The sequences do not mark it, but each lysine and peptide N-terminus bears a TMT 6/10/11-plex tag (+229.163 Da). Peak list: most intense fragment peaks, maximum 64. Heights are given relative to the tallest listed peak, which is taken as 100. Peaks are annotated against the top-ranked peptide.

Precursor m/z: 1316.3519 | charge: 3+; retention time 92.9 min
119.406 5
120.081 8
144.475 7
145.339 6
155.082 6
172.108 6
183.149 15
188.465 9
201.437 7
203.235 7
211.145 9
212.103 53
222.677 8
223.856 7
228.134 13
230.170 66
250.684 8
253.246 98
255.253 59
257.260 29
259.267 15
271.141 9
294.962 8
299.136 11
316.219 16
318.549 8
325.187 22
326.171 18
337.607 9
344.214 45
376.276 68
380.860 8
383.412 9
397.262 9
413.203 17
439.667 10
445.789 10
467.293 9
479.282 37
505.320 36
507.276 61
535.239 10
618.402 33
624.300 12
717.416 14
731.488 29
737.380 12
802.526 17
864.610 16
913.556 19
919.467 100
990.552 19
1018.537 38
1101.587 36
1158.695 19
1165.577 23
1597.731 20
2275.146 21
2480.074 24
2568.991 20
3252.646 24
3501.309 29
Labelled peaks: 376.276 [y1]; 505.320 [y2]; 618.402 [y3]; 731.488 [y4]; 802.526 [y5]; 1158.695 [y8]; 344.214 [b1]; 507.276 [b2]; 717.416 [b4]; 919.467 [b6]; 1018.537 [b7]; 1165.577 [b8]; 913.556 [y6-17]; 1101.587 [b8-64]; 316.219 [a1]; 479.282 [a2]; 990.552 [a7]; 271.141 [int(QAA)]; 299.136 [int(SPN)]; 325.187 [int(PNI)]; 326.171 [int(PLD)]; 413.203 [int(PLSD)]; 624.300 [int(PLDSPN)]; 230.170 [cleaved tag]
Candidate sequences: {"NYPLSDVM(ox)PLDSPNIVQAAEGSSSADIQALLEK": "90%"}
Elemental formula: C166[13C]8H282N40[15N]2O59S
Intensity explained: 55%
From protein: Sucrose-phosphate synthase (KIW84_041248, A0A9D4X7K4)
Protein positions: 1027-1059
Protein's organism: Pisum sativum
Residues the ladder does not order: P3-L4, S5-D6, P9-A25, D26-Q28

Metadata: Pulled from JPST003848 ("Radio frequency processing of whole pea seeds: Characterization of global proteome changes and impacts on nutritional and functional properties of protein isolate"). Organism: Lathyrus oleraceus subsp. oleraceus. The protease used was trypsin. The mass spectrometer used for acquisition was Q Exactive.